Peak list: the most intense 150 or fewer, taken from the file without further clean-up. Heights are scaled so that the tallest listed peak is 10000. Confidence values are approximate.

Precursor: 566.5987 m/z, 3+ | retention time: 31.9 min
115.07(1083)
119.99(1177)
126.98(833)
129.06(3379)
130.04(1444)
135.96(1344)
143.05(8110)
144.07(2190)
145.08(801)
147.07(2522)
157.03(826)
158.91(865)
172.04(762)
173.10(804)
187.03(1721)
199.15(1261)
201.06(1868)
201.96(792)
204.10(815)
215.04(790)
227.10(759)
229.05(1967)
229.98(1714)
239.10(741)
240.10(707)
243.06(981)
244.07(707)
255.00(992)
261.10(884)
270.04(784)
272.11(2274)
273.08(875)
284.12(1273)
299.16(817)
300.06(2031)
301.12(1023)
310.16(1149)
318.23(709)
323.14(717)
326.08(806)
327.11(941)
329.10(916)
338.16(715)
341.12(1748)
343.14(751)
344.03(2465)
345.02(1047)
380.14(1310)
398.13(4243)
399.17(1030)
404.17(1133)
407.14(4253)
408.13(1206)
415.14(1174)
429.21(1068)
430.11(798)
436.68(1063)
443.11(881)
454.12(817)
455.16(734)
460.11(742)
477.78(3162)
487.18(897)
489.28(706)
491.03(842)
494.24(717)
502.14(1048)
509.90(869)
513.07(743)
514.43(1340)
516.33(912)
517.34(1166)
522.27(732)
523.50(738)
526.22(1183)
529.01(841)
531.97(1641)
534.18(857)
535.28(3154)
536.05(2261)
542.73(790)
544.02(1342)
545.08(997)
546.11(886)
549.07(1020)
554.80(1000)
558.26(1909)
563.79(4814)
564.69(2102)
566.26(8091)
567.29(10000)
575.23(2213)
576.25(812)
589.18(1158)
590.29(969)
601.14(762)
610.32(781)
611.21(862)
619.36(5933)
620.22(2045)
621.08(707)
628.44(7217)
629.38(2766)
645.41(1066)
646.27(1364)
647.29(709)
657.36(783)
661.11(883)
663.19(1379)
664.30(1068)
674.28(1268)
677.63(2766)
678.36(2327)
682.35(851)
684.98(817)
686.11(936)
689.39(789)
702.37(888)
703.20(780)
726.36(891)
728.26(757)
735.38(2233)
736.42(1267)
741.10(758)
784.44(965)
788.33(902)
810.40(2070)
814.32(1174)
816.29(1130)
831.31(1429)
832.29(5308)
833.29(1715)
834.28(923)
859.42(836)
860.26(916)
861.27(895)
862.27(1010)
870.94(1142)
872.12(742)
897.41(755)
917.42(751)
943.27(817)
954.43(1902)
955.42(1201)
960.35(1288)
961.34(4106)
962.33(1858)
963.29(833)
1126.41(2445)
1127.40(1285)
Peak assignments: imm F 119.99, y(1)-H2O 129.06, imm Y 135.96, y(1) 147.07, a(3) 201.06, b(3) 229.05, y(2) 310.16, b(4)-H2O 326.08, b(4) 344.03, y(3) 407.14, y(3) M+1 408.13, b(5) 443.11, y(8)(2+) 477.78, y(4) 535.28, y(10)(2+) 563.79, b(7)-H2O 611.21, y(11)(2+) 628.44, b(13)(2+) or y(5)-NH3 646.27, y(12)(2+) 677.63, y(13)(2+) 735.38, y(6) 810.40, y(7) 897.41, y(8) 954.43, y(8) M+1 955.42, y(10) 1126.41, y(10) M+1 1127.40
Best candidate: GGNDVEGDGSFQKPYK
How sure: 0.99
Molecular formula: C73H108N20O27
Error: +2.9 ppm
Share of listed intensity explained: 25%
Bond coverage: 11 of 15
Order not shown by the fragments: G1-N3, G7-D8, F11-Q12

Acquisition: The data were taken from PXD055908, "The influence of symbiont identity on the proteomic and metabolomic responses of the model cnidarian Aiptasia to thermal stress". The sample derives from Exaiptasia diaphana. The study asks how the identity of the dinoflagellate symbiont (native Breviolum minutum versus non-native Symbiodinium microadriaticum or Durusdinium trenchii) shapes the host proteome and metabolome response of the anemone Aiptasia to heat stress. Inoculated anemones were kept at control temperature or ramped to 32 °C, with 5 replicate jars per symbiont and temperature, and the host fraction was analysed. Sample conditions: material: host tissue fraction (symbionts removed). Proteolytic enzyme: trypsin. Precursors were fragmented using HCD; instrument: Orbitrap Fusion Lumos. Fragment m/z values are accurate only to about 0.5.